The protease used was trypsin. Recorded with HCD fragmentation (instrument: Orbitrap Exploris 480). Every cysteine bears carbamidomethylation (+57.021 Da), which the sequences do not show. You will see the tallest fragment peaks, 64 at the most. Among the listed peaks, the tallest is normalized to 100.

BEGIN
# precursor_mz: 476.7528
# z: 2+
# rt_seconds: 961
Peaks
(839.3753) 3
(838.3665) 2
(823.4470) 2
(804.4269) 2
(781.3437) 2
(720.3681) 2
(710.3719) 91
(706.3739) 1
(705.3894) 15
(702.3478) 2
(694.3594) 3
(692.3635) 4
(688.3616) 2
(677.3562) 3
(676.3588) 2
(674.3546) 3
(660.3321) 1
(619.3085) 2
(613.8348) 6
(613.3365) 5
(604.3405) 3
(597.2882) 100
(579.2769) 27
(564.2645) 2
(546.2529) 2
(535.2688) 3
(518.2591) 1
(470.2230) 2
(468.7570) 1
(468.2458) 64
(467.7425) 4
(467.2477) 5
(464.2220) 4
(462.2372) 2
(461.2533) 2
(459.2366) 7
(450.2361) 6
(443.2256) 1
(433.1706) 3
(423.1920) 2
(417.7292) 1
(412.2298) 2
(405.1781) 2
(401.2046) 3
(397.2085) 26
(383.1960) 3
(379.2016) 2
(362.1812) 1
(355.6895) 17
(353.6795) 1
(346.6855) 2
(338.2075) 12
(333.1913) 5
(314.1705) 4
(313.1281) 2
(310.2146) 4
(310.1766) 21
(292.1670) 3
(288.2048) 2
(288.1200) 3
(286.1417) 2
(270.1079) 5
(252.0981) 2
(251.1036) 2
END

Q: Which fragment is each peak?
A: 251.1036 (internal SY) | 270.1079 (internal EAS-H2O) | 288.1200 (internal EAS) | 292.1670 (y2-H2O) | 310.1766 (y2) | 314.1705 (internal IEA) | 338.2075 (b3-H2O) | 346.6855 (y6-H2O(2+)) | 355.6895 (y6(2+)) | 379.2016 (y3-H2O) | 397.2085 (y3) | 401.2046 (internal IEAS) | 412.2298 (y7(2+)) | 450.2361 (y4-H2O) | 467.2477 (b4-H2O) | 468.2458 (y4) | 579.2769 (y5-H2O) | 597.2882 (y5) | 692.3635 (y6-H2O) | 710.3719 (y6)

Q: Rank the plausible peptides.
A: EIIEASYK (confidence 0.99)

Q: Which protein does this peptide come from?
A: Small ribosomal subunit protein uS13 (rpsM, Q1D751), residues 58 to 65.

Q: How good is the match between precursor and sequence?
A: The m/z calculates to 476.7529, so the error is -0.3 ppm.